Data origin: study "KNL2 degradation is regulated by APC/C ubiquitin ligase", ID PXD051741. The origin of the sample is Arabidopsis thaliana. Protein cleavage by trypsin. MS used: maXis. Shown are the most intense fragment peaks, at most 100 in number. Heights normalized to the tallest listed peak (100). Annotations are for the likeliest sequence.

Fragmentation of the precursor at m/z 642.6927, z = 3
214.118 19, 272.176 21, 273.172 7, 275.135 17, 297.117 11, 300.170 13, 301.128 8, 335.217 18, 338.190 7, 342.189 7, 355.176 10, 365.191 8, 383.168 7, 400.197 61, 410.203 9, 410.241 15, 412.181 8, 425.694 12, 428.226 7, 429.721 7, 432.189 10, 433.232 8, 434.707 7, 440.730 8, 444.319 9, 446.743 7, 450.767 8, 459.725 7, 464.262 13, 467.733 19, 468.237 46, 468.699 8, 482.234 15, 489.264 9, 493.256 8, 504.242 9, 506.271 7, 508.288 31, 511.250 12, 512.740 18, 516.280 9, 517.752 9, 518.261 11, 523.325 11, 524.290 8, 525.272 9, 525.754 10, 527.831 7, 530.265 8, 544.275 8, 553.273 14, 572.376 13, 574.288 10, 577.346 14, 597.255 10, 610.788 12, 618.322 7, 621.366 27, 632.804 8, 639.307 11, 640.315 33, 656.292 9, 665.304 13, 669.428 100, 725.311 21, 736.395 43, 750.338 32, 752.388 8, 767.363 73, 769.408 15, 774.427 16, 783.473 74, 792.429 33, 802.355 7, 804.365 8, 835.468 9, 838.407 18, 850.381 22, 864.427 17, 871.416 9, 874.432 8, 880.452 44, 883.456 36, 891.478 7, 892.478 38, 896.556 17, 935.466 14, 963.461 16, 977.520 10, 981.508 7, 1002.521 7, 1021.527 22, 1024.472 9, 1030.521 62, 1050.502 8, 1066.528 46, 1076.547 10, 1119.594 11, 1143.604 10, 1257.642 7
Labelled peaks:
444.32 → y4
572.38 → y6 +GA
669.43 → y7 +P
335.22 → y7++
783.47 → y8 +N
896.56 → y9 +I
769.41 → b7
883.46 → b8 +N
1030.52 → b9 +F
1143.60 → b10 +I
1257.64 → b11 +N
792.43 → y15-H2O++
752.39 → b7-NH3
1002.52 → a9
410.24 → internal-PGAAL
504.24 → internal-ENFI
523.33 → internal-PGAALL
656.29 → internal-PDLSEN
What it could be:
1) KVPDLSENFINPGAALLK: 90%
Formula: C88H144N22O26
Precursor error: -3.1 ppm
Explained intensity: 27%
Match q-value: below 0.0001
Order taken from the database: K1-E7, G13-A14, A15-K18